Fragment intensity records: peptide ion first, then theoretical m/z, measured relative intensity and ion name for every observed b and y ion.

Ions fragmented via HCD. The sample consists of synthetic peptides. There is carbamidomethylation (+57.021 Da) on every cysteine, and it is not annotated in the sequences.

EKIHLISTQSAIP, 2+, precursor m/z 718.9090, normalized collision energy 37
116.0706	100	y1
229.1547	16	y2
258.1448	3	b2
371.2289	11	b3
508.2878	21	b4
525.8007	8	b9^2+
569.3168	10	b10^2+
604.8353	6	b11^2+
621.3719	24	b5
734.4559	33	b6
821.4880	7	b7
922.5356	10	b8
1050.5942	8	b9
1137.6262	7	b10
1208.6633	31	b11

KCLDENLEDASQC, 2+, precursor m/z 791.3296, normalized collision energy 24
179.0485	100	y1
289.1329	4	b2
307.1071	58	y2
380.6683	1	b6^2+
394.1391	53	y3
402.2169	10	b3
437.2104	2	b7^2+
465.1762	12	y4
501.7317	4	b8^2+
517.2439	10	b4
559.2451	26	b9^2+
580.2031	17	y5
594.7637	21	b10^2+
638.2797	12	b11^2+
646.2865	14	b5
702.3090	8	b12^2+
709.2457	16	y6
760.3294	11	b6
822.3298	6	y7
873.4135	28	b7
936.3727	4	y8
1002.4561	35	b8
1065.4153	2	y9
1117.4830	23	b9
1180.4423	2	y10
1188.5201	53	b10
1275.5521	39	b11
1293.5264	1	y11
1403.6107	33	b12

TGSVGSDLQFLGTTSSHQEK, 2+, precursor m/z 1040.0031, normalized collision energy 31
147.1128	4	y1
159.0764	7	b2
246.1084	27	b3
276.1554	3	y2
345.1768	9	b4
402.1983	4	b5
404.2140	12	y3
541.2729	21	y4
604.2573	18	b7
628.3049	18	y5
715.3369	22	y6
717.3414	10	b8
738.3781	2	y13^2+
816.3846	26	y7
839.4076	4	y15^2+
845.4000	11	b9
867.9183	5	y16^2+
917.4323	25	y8
917.4525	25	y17^2+
960.9685	3	y18^2+
974.4537	100	y9
989.4792	2	y19^2+
992.4683	8	b10
1087.5378	56	y10
1105.5524	3	b11
1234.6062	57	y11
1362.6648	18	y12
1364.6692	4	b14
1475.7489	13	y13
1590.7759	9	y14
1677.8079	6	y15
1734.8293	14	y16

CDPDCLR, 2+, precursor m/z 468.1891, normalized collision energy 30
175.1190	4	y1
276.0649	25	b2
288.2030	2	y2
330.6603	36	y5^2+
373.1176	2	b3
388.1738	1	y6^2+
448.2337	13	y3
488.1446	1	b4
563.2606	11	y4
660.3134	100	y5
775.3403	5	y6

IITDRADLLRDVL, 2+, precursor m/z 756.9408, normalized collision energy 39
132.1019	38	y1
227.1754	71	b2
535.8195	32	y9^2+
615.3824	18	y5
641.8593	59	b11^2+
691.3936	17	b12^2+
700.3988	100	y12^2+
728.4665	50	y6
785.4152	78	b7
898.4993	23	b8
914.5306	27	y8
1011.5833	18	b9

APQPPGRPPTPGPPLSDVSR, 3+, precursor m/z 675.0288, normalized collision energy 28
169.0972	7	b2
175.1190	1	y1
297.1557	9	b3
361.2194	3	y3
394.2085	2	b4
435.7376	6	y8^2+
476.2463	1	y4
491.2613	1	b5
500.2722	1	b10^2+
512.7747	6	y10^2+
563.2784	1	y5
577.3093	2	b12^2+
660.3513	2	y13^2+
676.3624	2	y6
704.3839	1	b7
738.4019	1	y14^2+
766.9126	3	y15^2+
773.4152	3	y7
774.4201	1	b16^2+
815.4390	22	y16^2+
831.9335	1	b17^2+
863.9654	100	y17^2+
870.4680	1	y8
927.4894	1	y9
927.9947	9	y18^2+
976.5211	1	y19^2+
999.5370	1	b10
1024.5422	1	y10
1153.6113	1	b12
1319.6954	1	y13

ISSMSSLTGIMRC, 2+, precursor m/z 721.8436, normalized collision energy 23
179.0485	15	y1
201.1234	26	b2
288.1554	18	b3
335.1496	22	y2
419.1959	5	b4
466.1901	45	y3
506.2279	7	b5
578.2696	7	y10^2+
579.2742	12	y4
593.2599	11	b6
621.7856	14	y11^2+
632.8231	7	b12^2+
636.2956	83	y5
665.3016	10	y12^2+
737.3433	100	y6
850.4274	28	y7
937.4594	56	y8
977.4972	4	b10
1024.4915	80	y9
1155.5319	16	y10
1242.5640	44	y11
1264.6388	8	b12
1329.5959	19	y12

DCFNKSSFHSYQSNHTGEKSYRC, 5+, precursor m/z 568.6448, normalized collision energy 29
179.0485	50	y1
276.0649	17	b2
293.1261	4	y4^2+
335.1496	5	y2
357.1736	3	y5^2+
379.8417	5	y9^3+
423.1333	2	b3
450.2056	5	y7^2+
498.2129	9	y3
500.7295	13	y8^2+
543.9073	4	y13^3+
562.2349	12	b9^2+
569.2589	100	y9^2+
572.9180	7	y14^3+
585.2449	18	y4
605.7509	4	b10^2+
613.9216	2	b15^3+
618.6043	9	y15^3+
626.2804	5	y10^2+
669.7964	8	y11^2+
713.3399	4	y5
733.8257	4	y12^2+
752.3032	4	b6
752.3239	4	b19^3+
768.3468	5	y19^3+
806.3611	4	y20^3+
815.3574	3	y13^2+
858.8734	6	y14^2+
899.4040	5	y7
986.4036	2	b8
1000.4517	3	y8

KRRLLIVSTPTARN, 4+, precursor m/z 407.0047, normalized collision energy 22
133.0608	5	y1
279.6534	100	y5^2+
289.1619	2	y2
293.8799	2	b7^3+
322.8906	4	b8^3+
330.1772	1	y6^2+
334.2399	1	b5^2+
360.1990	30	y3
390.7820	10	b6^2+
422.6066	1	b11^3+
440.3162	28	b7^2+
461.2467	48	y4
483.8322	43	b8^2+
534.3560	83	b9^2+
558.2994	52	y5
582.8824	1	b10^2+
667.4726	5	b5

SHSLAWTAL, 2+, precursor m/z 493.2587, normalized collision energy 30
132.1019	100	y1
203.1390	91	y2
225.0982	24	b2
304.1867	7	y3
312.1302	17	b3
341.6690	9	b6^2+
392.1928	9	b7^2+
425.2143	20	b4
496.2514	81	b5
682.3307	45	b6
783.3784	63	b7
854.4155	29	b8

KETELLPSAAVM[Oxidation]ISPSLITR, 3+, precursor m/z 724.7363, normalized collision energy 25
175.1190	19	y1
276.1666	10	y2
343.7134	15	y6^2+
387.2294	13	y7^2+
517.2892	25	y9^2+
520.7848	25	b10^2+
566.8234	22	y10^2+
570.3190	22	b11^2+
589.3668	12	y5
601.3192	10	b5
643.8367	34	b12^2+
686.4196	71	y6
714.4033	44	b6
729.9029	33	y14^2+
743.8947	13	b14^2+
773.4516	100	y7
886.5356	46	y8
892.4791	14	b17^2+
898.4880	15	b8
969.5251	26	b9
1033.5710	36	y9
1040.5623	34	b10
1139.6306	17	b11

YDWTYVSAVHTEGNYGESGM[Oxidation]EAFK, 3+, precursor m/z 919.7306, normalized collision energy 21
279.0975	15	b2
465.1768	13	b3
566.2245	26	b4
729.2878	10	b5
785.3498	13	y7
828.3563	13	b6
836.8490	16	y15^2+
886.3832	13	y16^2+
893.8890	8	b15^2+
914.3924	41	y8
915.3883	9	b7
921.9018	27	y17^2+
922.3997	24	b16^2+
965.4178	77	y18^2+
971.4139	20	y9
1014.9520	100	y19^2+
1096.4836	98	y20^2+
1134.4772	8	y10
1147.0076	87	y21^2+
1240.0471	38	y22^2+
1297.5607	11	y23^2+

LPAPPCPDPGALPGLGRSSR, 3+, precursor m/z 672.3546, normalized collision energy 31
175.1190	5	y1
211.1441	32	b2
282.1812	12	b3
379.2340	8	b4
415.2356	8	y8^2+
584.3333	100	y12^2+
690.3731	24	y14^2+
770.3884	8	y15^2+
818.9149	43	y16^2+
848.3971	11	b8
867.4412	43	y17^2+
877.4564	8	b18^2+
902.9598	25	y18^2+
951.4861	9	y19^2+
1167.6593	8	y12